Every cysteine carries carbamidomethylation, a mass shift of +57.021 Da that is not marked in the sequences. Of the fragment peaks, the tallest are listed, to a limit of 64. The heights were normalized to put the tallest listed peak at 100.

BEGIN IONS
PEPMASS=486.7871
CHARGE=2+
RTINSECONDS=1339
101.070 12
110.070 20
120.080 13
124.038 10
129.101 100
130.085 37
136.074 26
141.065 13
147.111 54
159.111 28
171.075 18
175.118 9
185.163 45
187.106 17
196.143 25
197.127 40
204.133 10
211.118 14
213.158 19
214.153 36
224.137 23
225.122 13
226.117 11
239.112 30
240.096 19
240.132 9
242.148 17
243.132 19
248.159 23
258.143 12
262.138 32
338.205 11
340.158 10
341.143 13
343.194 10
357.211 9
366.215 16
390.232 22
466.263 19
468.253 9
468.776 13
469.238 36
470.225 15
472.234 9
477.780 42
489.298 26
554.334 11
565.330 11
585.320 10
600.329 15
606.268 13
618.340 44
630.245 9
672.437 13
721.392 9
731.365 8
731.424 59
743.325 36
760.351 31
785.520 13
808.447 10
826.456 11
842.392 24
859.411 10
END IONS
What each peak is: y1 = 147.111 | y2 = 262.138 | y3 = 390.232 | y4 = 489.298 | y5 = 618.340 | y6 = 731.424 | y6++ = 366.215 | b2 = 242.148 | b7 = 826.456 | y1-H2O = 129.101 | y1-NH3 = 130.085 | y5-H2O = 600.329 | y6-H2O++ = 357.211 | b2-H2O = 224.137 | b2-NH3 = 225.122 | b3-NH3 = 338.205 | b4-H2O = 466.263 | b5-H2O = 565.330 | b7-H2O = 808.447 | a1 = 101.070 | a2 = 214.153 | parent-H2O++ = 477.780 | internal VKD = 343.194 | internal EVKD = 472.234
Rank 1: QLIEVKDK (confidence 99%)
Molecular formula: C43H77N11O14 | Calculated mass: 971.5651 Da | Backbone bonds with an ion: 6 of 7 | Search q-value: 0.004 | Protein: Hypothetical lipoprotein (Fjoh_0607, A5FMC1) | Protein's organism: Flavobacterium johnsoniae

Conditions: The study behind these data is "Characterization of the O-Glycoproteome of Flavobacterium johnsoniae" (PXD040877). Sample origin: Flavobacterium johnsoniae UW101. Experimental condition: strain: UW101; material: soluble fraction; extract: SDS-PAGE gel bands, trypsin digest. Proteins were cut into peptides with trypsin. The instrument used was Orbitrap Fusion Lumos.